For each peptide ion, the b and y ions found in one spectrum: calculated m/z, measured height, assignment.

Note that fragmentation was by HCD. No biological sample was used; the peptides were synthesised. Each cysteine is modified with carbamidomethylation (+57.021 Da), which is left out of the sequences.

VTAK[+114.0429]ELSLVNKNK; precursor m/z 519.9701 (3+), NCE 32
1044.605/47 "y(9)" | 956.541/12 "b(8)" | 915.562/42 "y(8)" | 843.457/14 "b(7)" |
802.478/65 "y(7)" | 756.425/11 "b(6)" | 729.917/87 "y(12)++" | 715.446/39 "y(6)" |
679.394/100 "y(11)++" | 643.875/49 "y(10)++" | 643.341/17 "b(5)" | 602.362/68 "y(5)" |
585.330/17 "b(10)++" | 522.806/10 "y(9)++" | 503.294/69 "y(4)" | 401.743/13 "y(7)++" |
389.251/26 "y(3)" | 301.685/8 "y(5)++" | 261.156/48 "y(2)" | 201.123/55 "b(2)" |
147.113/25 "y(1)"

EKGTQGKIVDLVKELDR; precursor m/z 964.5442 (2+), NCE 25
1753.969/23 "b(16)" | 1384.816/23 "y(12)" | 1327.794/8 "y(11)" | 1268.721/15 "b(12)" |
1199.699/31 "y(10)" | 1086.615/31 "y(9)" | 1056.568/46 "b(10)" | 987.547/31 "y(8)" |
941.541/15 "b(9)" | 900.023/46 "y(16)++" | 872.520/54 "y(7)" | 842.473/15 "b(8)" |
835.975/100 "y(15)++" | 807.465/15 "y(14)++" | 759.436/8 "y(6)" | 756.941/8 "y(13)++" |
729.389/23 "b(7)" | 660.367/15 "y(5)" | 544.273/8 "b(5)" | 532.273/15 "y(4)" |
403.230/15 "y(3)" | 175.119/85 "y(1)"

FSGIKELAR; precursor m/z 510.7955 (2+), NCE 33
873.515/30 "y(8)" | 786.483/53 "y(7)" | 729.462/15 "y(6)" | 616.378/100 "y(5)" |
488.283/54 "y(4)" | 437.261/92 "y(8)++" | 405.213/2 "b(4)" | 393.745/33 "y(7)++" |
365.235/6 "y(6)++" | 359.240/17 "y(3)" | 308.692/15 "y(5)++" | 292.129/17 "b(3)" |
246.156/6 "y(2)" | 235.108/13 "b(2)" | 175.119/29 "y(1)"

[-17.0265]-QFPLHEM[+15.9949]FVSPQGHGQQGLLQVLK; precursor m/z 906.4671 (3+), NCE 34
1215.550/26 "b(10)" | 1180.068/20 "b(21)++" | 1128.518/37 "b(9)" | 1116.039/22 "b(20)++" |
1083.652/60 "y(10)" | 1059.497/52 "b(19)++" | 1056.549/12 "y(19)++" | 1029.450/34 "b(8)" |
1002.955/60 "b(18)++" | 974.444/14 "b(17)++" | 882.381/35 "b(7)" | 846.385/16 "b(15)++" |
795.442/16 "y(15)++" | 770.513/22 "y(7)" | 751.926/48 "y(14)++" | 735.346/67 "b(6)" |
703.399/11 "y(13)++" | 610.859/18 "y(11)++" | 608.279/11 "b(10)++" | 606.303/70 "b(5)" |
600.408/18 "y(5)" | 487.324/31 "y(4)" | 441.694/9 "b(7)++" | 359.265/33 "y(3)" |
356.160/29 "b(3)" | 260.197/100 "y(2)" | 244.166/18 "y(4)++" | 147.113/100 "y(1)"

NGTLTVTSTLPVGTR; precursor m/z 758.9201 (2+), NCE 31
1345.769/2 "y(13)" | 1244.721/23 "y(12)" | 1131.637/57 "y(11)" | 1030.589/41 "y(10)" |
931.521/100 "y(9)" | 875.447/3 "b(9)" | 830.473/42 "y(8)" | 743.441/32 "y(7)" |
642.393/12 "y(6)" | 586.320/2 "b(6)" | 529.309/34 "y(5)" | 487.251/4 "b(5)" |
432.257/1 "y(4)" | 386.203/3 "b(4)" | 333.188/6 "y(3)" | 273.119/19 "b(3)" |
175.119/3 "y(1)" | 172.072/8 "b(2)"